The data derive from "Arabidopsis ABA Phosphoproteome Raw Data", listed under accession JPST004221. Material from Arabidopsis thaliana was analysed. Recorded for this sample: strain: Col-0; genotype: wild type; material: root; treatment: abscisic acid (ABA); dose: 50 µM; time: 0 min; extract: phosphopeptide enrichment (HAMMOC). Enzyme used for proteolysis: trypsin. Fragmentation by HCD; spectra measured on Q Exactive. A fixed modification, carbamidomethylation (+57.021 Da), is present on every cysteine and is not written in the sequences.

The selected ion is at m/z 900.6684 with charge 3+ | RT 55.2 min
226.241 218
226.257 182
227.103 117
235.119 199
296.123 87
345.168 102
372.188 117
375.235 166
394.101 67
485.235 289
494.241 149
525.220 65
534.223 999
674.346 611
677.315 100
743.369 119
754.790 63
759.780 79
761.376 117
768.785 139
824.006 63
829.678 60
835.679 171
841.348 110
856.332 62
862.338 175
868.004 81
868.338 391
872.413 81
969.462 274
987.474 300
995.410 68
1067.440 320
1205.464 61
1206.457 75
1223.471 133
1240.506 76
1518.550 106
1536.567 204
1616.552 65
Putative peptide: HPQWQSDDGGDNS[+79.9663]EPES[+79.9663]PSDSLR
Assignment confidence: medium
Close rivals: HPQWQS[+79.9663]DDGGDNSEPES[+79.9663]PSDSLR - very low
Too few site-determining ions to place the modification firmly.
Protein: Sucrose-phosphate synthase 1 (SPS1, Q94BT0)
Residues: 672-694
Species: Arabidopsis thaliana
Assigned peaks for the leading candidate:
ion	m/z
internal-EP	227.103
b2	235.119
b3-H2O	345.168
y7-H3PO4++	372.188
y3	375.235
internal-S[+79.9663]EP	394.101
y9-H3PO4++	485.235
y9-H2O++	525.220
y9++	534.223
y6	674.346
b5	677.315
y7-H3PO4	743.369
y7	841.348
p-H3PO4+++	868.004
y8-H3PO4	872.413
y9-H3PO4	969.462
y9	1067.440
b11-H2O	1205.464
b11-H2O iso1	1206.457
b11	1223.471